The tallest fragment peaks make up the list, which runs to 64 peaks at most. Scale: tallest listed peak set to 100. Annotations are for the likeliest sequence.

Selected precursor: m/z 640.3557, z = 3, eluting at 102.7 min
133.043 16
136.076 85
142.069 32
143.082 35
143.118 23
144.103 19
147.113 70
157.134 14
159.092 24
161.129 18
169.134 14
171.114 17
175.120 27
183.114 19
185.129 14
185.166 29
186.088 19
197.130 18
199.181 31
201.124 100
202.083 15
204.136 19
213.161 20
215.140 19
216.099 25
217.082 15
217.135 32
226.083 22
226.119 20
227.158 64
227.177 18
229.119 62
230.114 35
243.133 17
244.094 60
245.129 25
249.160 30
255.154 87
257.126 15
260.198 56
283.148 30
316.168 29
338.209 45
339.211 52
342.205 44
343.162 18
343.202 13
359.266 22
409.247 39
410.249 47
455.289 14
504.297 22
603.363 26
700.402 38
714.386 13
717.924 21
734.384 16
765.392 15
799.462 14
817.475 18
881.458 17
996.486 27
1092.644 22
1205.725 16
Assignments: 143.082 b2; 147.113 y1; 257.126 b3; 260.198 y2; 359.266 y3; 603.363 y10^2; 714.386 b13-H2O^2; 717.924 y12^2; 799.462 y7-H2O; 817.475 y7; 1092.644 y9; 1205.725 y10
Suggested sequence: AANEVTQLFKETLDVLK (prob. 99%)
Elemental formula: C86H143N21O28
Monoisotopic mass: 1918.0411 Da
Bond coverage: 9 of 16
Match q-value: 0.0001
Protein: PhoU domain-containing protein (KsCSTR_22780, Q1Q3G0)
Neutral mass: 1918.045 Da
Order not shown by the fragments: E4-V5, T6-Q7, F9-K10, E11-D14

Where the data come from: Species listed for the study: Candidatus Kuenenia stuttgartensis and Candidatus Brocadia sapporoensis. Conditions of this sample: material: enrichment culture biomass. Digestion: trypsin. Fragmentation was carried out by HCD, with Q Exactive as the instrument.